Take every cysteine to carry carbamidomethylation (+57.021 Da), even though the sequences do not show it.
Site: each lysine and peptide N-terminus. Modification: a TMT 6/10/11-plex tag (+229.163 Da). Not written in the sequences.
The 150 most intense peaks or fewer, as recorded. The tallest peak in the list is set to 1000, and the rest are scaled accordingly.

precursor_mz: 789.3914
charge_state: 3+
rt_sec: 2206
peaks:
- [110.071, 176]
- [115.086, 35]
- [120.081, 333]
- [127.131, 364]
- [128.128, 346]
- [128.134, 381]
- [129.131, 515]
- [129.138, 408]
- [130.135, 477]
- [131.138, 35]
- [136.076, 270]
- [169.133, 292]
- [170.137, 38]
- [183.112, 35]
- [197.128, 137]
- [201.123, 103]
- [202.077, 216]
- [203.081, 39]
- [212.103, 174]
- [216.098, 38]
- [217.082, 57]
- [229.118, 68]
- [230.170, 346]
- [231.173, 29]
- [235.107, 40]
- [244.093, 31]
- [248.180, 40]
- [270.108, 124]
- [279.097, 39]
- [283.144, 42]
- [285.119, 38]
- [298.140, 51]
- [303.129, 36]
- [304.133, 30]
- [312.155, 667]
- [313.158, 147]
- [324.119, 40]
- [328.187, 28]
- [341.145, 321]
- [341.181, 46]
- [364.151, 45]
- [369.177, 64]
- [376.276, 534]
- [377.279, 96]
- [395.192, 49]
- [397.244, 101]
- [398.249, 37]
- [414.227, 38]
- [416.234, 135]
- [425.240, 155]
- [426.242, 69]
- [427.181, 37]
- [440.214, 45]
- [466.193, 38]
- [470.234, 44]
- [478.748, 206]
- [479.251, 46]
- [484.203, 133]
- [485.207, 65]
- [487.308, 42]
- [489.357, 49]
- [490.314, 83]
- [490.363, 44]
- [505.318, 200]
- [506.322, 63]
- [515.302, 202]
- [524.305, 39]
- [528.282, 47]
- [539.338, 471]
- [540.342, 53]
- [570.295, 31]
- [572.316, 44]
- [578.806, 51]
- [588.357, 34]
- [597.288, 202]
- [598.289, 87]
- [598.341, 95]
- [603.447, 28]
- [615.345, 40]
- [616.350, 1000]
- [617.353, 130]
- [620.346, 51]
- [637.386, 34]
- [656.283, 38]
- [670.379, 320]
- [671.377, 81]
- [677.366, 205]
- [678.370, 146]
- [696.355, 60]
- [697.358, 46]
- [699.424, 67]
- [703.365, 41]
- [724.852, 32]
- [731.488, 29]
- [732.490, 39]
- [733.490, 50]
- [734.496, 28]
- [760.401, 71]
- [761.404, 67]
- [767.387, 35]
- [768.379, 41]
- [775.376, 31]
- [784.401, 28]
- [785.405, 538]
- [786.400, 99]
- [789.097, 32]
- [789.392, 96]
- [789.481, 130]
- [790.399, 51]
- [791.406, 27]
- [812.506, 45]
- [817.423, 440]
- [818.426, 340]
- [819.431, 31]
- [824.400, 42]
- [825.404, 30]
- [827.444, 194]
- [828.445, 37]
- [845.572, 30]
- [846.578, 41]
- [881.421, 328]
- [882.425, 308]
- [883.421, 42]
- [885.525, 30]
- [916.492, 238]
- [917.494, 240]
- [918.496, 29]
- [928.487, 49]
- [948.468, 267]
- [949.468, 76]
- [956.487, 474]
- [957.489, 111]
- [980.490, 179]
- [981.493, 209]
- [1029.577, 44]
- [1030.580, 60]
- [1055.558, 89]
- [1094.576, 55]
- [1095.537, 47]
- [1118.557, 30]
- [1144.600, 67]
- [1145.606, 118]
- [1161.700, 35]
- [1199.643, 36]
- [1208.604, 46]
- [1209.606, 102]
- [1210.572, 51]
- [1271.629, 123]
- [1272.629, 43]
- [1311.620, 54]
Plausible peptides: {"ADVTPNEVTDFYN(+0.98)MYK": 0.99}
PTMs: deamidation on N13
Monoisotopic mass: 2365.1554 Da
Mass error: -1.3 ppm
Intensity explained: 50%
Source protein: Peptidylprolyl isomerase (EU348_16520, A0A411DQT4)
Protein positions: 155-170
Interpreted peaks: {"120.081": "F immonium", "127.131": "tag reporter", "128.128": "tag reporter", "128.134": "tag reporter", "129.131": "tag reporter", "129.138": "tag reporter", "130.135": "tag reporter", "131.138": "tag reporter", "136.076": "Y immonium", "230.170": "tag ion", "231.173": "tag ion isotope", "341.145": "internal-PNE", "364.151": "internal-TDF", "376.276": "y1", "377.279": "y1 isotope", "416.234": "b2", "440.214": "internal-PNEV", "487.308": "a3", "515.302": "b3", "539.338": "y2", "540.342": "y2 isotope", "588.357": "a4", "598.341": "b4-H2O", "616.350": "b4", "617.353": "b4 isotope", "656.283": "internal-PNEVTD", "670.379": "y3", "671.377": "y3 isotope", "768.379": "y4-NH3", "785.405": "y4", "789.392": "prec^3", "827.444": "b6", "828.445": "b6 isotope", "928.487": "a7", "948.468": "y5", "949.468": "y5 isotope", "956.487": "b7", "957.489": "b7 isotope", "1055.558": "b8", "1095.537": "y6", "1210.572": "y7", "1271.629": "b10", "1272.629": "b10 isotope", "1311.620": "y8"}

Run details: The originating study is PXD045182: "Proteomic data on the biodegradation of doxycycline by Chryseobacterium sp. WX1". The sample was obtained from Chryseobacterium sp. P567. Peptides were produced with trypsin as the protease. Fragmentation: HCD; instrument: Orbitrap Exploris 480.